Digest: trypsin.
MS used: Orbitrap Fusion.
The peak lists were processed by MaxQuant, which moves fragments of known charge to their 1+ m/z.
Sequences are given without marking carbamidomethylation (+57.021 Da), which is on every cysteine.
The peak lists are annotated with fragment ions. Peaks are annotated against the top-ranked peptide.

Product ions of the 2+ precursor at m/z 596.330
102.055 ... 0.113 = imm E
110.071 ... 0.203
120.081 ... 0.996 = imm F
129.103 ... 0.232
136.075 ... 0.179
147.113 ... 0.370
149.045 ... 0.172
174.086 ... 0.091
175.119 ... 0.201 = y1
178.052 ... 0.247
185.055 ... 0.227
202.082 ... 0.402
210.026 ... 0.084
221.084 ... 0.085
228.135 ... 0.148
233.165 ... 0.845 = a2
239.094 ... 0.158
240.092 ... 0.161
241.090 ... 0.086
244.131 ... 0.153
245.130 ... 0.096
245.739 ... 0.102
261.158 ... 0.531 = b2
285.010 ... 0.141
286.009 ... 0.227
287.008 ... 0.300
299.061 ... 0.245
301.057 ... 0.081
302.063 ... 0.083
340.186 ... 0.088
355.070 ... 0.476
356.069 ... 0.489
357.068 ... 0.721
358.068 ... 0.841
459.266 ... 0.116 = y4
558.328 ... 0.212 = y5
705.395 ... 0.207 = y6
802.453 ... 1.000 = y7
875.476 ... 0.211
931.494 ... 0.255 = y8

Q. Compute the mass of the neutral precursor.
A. 1190.645 Da, i.e. (m/z − 1.00728) × 2.

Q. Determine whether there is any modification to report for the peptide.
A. Modifications to report: none.

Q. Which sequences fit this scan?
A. IFEPFVQVGR
Confidence in the match: almost certain
Lower-ranked matches: nothing close

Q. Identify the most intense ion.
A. For m/z 802.453, the assignment is y7: the last 7 residues (PFVQVGR), charge 1+.

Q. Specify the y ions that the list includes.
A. y1, y4, y5, y6, y7 and y8.

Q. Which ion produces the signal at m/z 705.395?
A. The identity of the m/z 705.395 peak is y6: the last 6 residues (FVQVGR), charge 1+.